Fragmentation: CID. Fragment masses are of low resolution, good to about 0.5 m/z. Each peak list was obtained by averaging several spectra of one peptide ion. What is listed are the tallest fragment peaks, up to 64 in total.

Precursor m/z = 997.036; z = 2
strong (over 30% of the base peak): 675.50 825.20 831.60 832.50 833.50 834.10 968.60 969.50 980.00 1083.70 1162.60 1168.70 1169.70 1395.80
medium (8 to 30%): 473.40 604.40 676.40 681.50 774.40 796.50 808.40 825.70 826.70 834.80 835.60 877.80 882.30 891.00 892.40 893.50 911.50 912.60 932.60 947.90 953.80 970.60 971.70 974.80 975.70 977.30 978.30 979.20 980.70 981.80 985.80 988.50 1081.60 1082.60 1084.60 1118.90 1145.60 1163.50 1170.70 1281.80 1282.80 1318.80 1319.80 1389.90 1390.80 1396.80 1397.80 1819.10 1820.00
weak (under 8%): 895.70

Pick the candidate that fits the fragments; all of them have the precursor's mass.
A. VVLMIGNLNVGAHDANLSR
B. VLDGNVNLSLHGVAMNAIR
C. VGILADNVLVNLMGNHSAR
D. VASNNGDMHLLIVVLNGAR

VLDGNVNLSLHGVAMNAIR, candidate B.

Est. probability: 0.99
Peak assignments: 833.50 = y16(2+); 831.60 = y8; 968.60 = y9; 1168.70 = y11; 675.50 = y6; 969.50 = y9 13C; 832.50 = y8 13C; 1162.60 = b11; 1169.70 = y11 13C; 1395.80 = y13; 891.00 = y17(2+); 1081.60 = y10; 1318.80 = b13; 1396.80 = y13 13C; 1163.50 = b11 13C; 1319.80 = b13 13C; 825.70 = b8; 676.40 = y6 13C; 604.40 = y5; 1281.80 = y12; 774.40 = y7; 1082.60 = y10 13C; 1282.80 = y12 13C; 1819.10 = b18; 1389.90 = b14; 1820.00 = b18 13C; 473.40 = y4; 808.40 = b8-17; 947.90 = y18(2+); 1145.60 = b11-17; 1390.80 = b14 13C; 895.70 = b9-17